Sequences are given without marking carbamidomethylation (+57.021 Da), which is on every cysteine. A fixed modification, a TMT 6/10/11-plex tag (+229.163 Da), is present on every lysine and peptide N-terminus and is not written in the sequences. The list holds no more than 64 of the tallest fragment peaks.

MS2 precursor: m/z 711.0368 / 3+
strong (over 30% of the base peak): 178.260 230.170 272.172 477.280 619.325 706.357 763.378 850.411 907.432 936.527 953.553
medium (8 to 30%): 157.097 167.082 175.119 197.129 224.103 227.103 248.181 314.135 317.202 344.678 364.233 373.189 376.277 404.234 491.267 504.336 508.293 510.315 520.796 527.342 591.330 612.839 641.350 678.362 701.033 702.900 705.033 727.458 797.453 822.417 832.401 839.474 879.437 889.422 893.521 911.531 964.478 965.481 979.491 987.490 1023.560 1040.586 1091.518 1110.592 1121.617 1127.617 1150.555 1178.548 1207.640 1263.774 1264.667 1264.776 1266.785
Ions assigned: 175.119 y1; 272.172 y2; 527.342 y4; 727.458 y6; 364.233 y6++; 953.553 y8; 477.280 y8++; 1040.586 y9; 520.796 y9++; 1127.617 y10; 612.839 y11++; 641.350 y12++; 317.202 b1; 404.234 b2; 491.267 b3; 619.325 b4; 706.357 b5; 763.378 b6; 850.411 b7; 907.432 b8; 1091.518 b10; 1178.548 b11; 510.315 y4-NH3; 839.474 y7-NH3; 936.527 y8-NH3; 1023.560 y9-NH3; 1110.592 y10-NH3; 1207.640 y11-NH3; 1264.667 y12-NH3; 832.401 b7-H2O; 889.422 b8-H2O; 591.330 a4; 678.362 a5; 822.417 a7; 879.437 a8; 1150.555 a11; 705.033 prec-H2O+++; 227.103 int. PE; 314.135 int. SPE; 230.170 whole tag
ID: SSSQSGSGPSSPESIVRPR
Confidence: firm
Not ruled out: none found
Mods: only the fixed ones
Precursor error: +0.8 ppm
Matched intensity: 73%
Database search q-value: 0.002
Order not shown by the fragments: P12-E13, S14-I15, V16-R17

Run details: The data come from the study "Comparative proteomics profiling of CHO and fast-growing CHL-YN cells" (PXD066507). organism=Cricetulus griseus. Sample details: tmt channels: CHO-K1-IgG cells, CHL-YN-IgG cells, lung tissue (triplicates); fraction: 12. Peptides were produced with trypsin as the protease. Acquisition: HCD on Orbitrap Fusion Lumos.